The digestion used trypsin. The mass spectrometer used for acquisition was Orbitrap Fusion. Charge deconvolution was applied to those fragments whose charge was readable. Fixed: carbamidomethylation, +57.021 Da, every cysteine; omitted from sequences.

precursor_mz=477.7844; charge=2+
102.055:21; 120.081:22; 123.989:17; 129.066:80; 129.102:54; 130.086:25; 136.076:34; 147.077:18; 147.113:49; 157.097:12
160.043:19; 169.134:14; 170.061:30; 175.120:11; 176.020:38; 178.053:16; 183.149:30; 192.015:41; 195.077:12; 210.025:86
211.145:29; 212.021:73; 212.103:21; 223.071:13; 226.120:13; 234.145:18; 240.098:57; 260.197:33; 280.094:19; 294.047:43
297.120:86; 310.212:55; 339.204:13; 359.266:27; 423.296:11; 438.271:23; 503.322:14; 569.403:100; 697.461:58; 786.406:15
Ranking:
* EQGAPIVIK, 0.99
PTMs: none
Molecular formula: C43H75N11O13
Theoretical neutral mass: 953.5546 Da
Mass error: -0.3 ppm
Matched intensity: 45%
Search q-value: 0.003
Neutral mass: 953.554 Da
Stretches of unproven order: E1-Q2, G3-A4, P5-I6
Assigned peaks: 147.113 y1, 260.197 y2, 359.266 y3, 569.403 y5, 697.461 y7, 129.102 y1-H2O, 130.086 y1-NH3, 240.098 b2-H2O, 297.120 b3-H2O, 102.055 a1, 226.120 internal GAP, 310.212 internal PIV, 339.204 internal GAPI, 423.296 internal PIVI